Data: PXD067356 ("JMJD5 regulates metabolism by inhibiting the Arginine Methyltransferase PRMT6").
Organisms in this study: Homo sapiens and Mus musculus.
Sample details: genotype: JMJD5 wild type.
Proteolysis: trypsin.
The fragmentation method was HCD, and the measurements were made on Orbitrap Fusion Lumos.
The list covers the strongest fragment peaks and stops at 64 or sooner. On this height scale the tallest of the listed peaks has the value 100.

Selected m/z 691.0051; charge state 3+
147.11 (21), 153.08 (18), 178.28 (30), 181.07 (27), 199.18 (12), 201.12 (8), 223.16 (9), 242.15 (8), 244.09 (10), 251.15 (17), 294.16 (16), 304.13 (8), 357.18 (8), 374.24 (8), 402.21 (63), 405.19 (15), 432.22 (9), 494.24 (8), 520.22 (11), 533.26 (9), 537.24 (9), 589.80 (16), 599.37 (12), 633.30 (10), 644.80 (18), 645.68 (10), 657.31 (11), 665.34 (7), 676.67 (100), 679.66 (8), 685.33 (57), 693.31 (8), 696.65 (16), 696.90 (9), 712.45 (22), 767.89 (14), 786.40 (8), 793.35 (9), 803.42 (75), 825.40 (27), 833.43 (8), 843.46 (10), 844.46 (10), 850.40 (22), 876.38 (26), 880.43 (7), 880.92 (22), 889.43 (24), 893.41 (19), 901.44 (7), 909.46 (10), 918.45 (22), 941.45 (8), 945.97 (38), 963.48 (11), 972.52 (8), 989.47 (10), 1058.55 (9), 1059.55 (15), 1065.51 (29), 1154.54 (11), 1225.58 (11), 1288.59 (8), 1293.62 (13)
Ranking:
1. [+43.0058]-HLQDLQDIFDPSRNMAK	possible, 60%
2. [+43.0058]-HLQDLQDLFDPSRNMAK	unlikely, 25%
Leucine and isoleucine cannot be told apart here.
Peak assignments (best match): 147.11 y(1) | 803.42 y(7) | 402.21 y(7)^2+ | 918.45 y(8) | 1065.51 y(9) | 533.26 y(9)^2+ | 589.80 y(10)^2+ | 1293.62 y(11) | 767.89 y(13)^2+ | 825.40 y(14)^2+ | 889.43 y(15)^2+ | 945.97 y(16)^2+ | 181.07 b(1) | 294.16 b(2) | 537.24 b(4) | 893.41 b(7) | 201.12 y(2)-17 | 786.40 y(7)-17 | 880.43 y(15)-18^2+ | 880.92 y(15)-17^2+ | 405.19 b(3)-17 | 520.22 b(4)-17 | 633.30 b(5)-17 | 876.38 b(7)-17 | 989.47 b(8)-17 | 153.08 a(1) | 685.33 precursor-17^3+ | 242.15 int(LQ) | 244.09 int(QD) | 357.18 int(LQD) | 657.31 int(PSRNMA)